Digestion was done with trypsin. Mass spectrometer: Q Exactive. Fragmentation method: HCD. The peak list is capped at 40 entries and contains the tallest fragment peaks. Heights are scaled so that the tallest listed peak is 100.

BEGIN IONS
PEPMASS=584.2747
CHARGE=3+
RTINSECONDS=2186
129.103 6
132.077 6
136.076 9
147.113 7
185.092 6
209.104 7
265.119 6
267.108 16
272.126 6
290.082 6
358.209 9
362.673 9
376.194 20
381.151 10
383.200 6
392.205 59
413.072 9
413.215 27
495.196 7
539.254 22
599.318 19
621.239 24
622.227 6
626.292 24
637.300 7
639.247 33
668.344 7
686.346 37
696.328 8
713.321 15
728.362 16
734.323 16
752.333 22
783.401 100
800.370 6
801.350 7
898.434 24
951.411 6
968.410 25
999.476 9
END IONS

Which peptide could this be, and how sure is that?
  DQHNGSLTDPSSVHEK: 99%

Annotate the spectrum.
129.10 y1-H2O+
147.11 y1+
185.09 PS internal
267.11 HE internal
272.13 PSS internal
381.15 b3+
383.20 y7-H2O++
392.21 y7++
413.22 y3+
495.20 b4+
599.32 y5+
621.24 b6-H2O+
622.23 b6-NH3+
639.25 b6+
668.34 y6-H2O+
686.35 y6+
734.32 b7-H2O+
752.33 b7+
783.40 y7+
898.43 y8+
968.41 b9+
999.48 y9+

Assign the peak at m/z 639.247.
At m/z 639.247 the ion is b6+, which denotes the first 6 residues (DQHNGS), charge 1+.